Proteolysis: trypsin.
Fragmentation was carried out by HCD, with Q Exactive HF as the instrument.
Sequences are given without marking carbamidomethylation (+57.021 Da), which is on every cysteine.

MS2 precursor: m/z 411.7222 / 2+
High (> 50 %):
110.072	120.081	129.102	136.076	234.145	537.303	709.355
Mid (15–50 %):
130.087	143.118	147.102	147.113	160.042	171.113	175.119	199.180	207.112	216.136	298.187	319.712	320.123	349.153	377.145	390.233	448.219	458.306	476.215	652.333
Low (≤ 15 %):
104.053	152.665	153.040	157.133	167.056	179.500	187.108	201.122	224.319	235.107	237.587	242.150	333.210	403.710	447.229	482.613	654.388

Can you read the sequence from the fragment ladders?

The precursor, m/z 411.7222 with charge state 2+, has neutral mass 821.430 Da.

The y ladder begins at 19.018 (water plus a proton) and is read from the C-terminus:
y1 147.113: +128.095 = K
y2 234.145: +87.032 = S
y3 333.210: +99.065 = V
y4 390.233: +57.023 = G
y5 537.303: +147.070 = F
y6 652.333: +115.030 = D
y7 709.355: +57.022 = G
Mass difference, last y ion to MH+: 113.08 = L/I

LGDFGVSK is the matched peptide, and its calculated mass is 821.428 Da. These steps cannot tell L from I.

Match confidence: very high
Fragment matches: 120.081 imm(F) | 129.102 y1-H2O | 130.087 y1-NH3 | 143.118 a2 | 147.113 y1 | 171.113 b2 | 187.108 y4-NH3^2+ | 216.136 y2-H2O | 234.145 y2 | 320.123 internal GDF | 333.210 y3 | 377.145 internal GDFG | 390.233 y4 | 537.303 y5 | 652.333 y6 | 709.355 y7